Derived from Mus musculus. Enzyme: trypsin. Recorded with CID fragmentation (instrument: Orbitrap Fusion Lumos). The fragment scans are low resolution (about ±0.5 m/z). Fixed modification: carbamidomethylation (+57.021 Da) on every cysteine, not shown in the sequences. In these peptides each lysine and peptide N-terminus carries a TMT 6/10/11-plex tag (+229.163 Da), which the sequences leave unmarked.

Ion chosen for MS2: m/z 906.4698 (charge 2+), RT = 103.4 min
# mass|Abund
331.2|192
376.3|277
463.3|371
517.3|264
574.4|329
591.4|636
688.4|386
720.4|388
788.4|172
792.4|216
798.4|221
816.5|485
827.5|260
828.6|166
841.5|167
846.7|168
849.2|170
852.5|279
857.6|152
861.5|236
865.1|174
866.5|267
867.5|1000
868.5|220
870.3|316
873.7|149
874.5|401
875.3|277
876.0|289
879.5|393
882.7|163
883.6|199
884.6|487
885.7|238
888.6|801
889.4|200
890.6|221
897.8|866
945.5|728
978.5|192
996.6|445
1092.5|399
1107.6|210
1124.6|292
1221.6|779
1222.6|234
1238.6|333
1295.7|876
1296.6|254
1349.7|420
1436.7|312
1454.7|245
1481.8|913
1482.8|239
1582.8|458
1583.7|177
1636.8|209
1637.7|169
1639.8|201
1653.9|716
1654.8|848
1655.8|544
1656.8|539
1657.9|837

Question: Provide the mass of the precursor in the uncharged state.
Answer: Evaluating 2 × (m/z − 1.00728) gives 1810.925 Da.

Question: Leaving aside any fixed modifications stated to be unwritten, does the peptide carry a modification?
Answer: None.

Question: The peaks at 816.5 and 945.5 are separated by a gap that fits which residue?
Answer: gap=129.0; residue=glutamate (E); residue mass=129.0

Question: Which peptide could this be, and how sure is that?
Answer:
#1 TWGNQEFEQSK, 99%

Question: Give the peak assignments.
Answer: 331.2 -> b1+ | 376.3 -> y1+ | 463.3 -> y2+ | 517.3 -> b2+ | 574.4 -> b3+ | 591.4 -> y3+ | 688.4 -> b4+ | 720.4 -> y4+ | 798.4 -> b5-H2O+ | 816.5 -> b5+ | 867.5 -> y5+ | 868.5 -> y5+ M+1 | 897.8 -> p-H2O++ | 945.5 -> b6+ | 978.5 -> y6-H2O+ | 996.6 -> y6+ | 1092.5 -> b7+ | 1107.6 -> y7-NH3+ | 1124.6 -> y7+ | 1221.6 -> b8+ | 1222.6 -> b8+ M+1 | 1238.6 -> y8+ | 1295.7 -> y9+ | 1296.6 -> y9+ M+1 | 1349.7 -> b9+ | 1436.7 -> b10+ | 1481.8 -> y10+ | 1482.8 -> y10+ M+1

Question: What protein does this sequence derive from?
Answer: Cytochrome b-c1 complex subunit 8 (Uqcrq, Q9CQ69), residues 61 to 71.

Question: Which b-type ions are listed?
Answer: b1, b2, b3, b4, b5, b6, b7, b8, b9 and b10.

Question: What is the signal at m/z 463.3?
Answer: Peak at m/z 463.3, assigned y2+: the last 2 residues (SK), charge 1+.

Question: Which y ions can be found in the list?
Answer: y1, y2, y3, y4, y5, y6, y7, y8, y9 and y10.